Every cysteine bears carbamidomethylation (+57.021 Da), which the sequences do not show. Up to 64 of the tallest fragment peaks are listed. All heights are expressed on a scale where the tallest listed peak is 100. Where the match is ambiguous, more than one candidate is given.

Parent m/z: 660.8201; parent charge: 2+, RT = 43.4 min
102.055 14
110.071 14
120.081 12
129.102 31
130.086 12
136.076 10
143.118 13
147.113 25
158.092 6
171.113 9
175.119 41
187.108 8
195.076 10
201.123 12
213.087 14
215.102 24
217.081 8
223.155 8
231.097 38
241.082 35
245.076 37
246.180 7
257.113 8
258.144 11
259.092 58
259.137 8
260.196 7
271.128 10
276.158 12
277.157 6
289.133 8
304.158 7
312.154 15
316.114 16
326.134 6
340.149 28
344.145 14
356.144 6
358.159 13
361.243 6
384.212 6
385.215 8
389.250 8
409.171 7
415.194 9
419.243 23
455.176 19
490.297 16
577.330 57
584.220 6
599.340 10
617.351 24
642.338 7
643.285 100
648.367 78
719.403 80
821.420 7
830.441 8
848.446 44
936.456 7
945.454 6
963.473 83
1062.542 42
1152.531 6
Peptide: EEVDEAASTLTR
Posterior probability: 99%
Alternatives: none
Calculated mass: 1319.6205 Da; Cleavages seen: 9 of 11; Measured neutral mass: 1319.626 Da
Fragment assignments: [(175.12, "y1"), (389.25, "y3"), (490.30, "y4"), (577.33, "y5"), (648.37, "y6"), (719.40, "y7"), (848.45, "y8"), (963.47, "y9"), (1062.54, "y10"), (259.09, "b2"), (358.16, "b3"), (158.09, "y1-NH3"), (259.14, "y2-NH3"), (830.44, "y8-H2O"), (945.45, "y9-H2O"), (241.08, "b2-H2O"), (340.15, "b3-H2O"), (455.18, "b4-H2O"), (584.22, "b5-H2O"), (102.06, "a1"), (231.10, "a2"), (187.11, "internal-VD-CO"), (215.10, "internal-VD"), (217.08, "internal-DE-CO"), (245.08, "internal-DE"), (316.11, "internal-DEA"), (326.13, "internal-EVD-H2O"), (344.15, "internal-EVD")]

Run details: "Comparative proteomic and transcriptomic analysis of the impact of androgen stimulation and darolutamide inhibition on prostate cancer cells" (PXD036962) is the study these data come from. The sample derives from Homo sapiens. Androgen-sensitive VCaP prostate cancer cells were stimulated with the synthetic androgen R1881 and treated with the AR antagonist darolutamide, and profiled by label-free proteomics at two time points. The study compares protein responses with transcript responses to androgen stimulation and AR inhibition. Conditions of this sample: strain: VCaP; material: prostate cancer cell line. Proteolytic enzyme: trypsin. Peptides were fragmented with HCD and the spectra were recorded on Q Exactive Plus.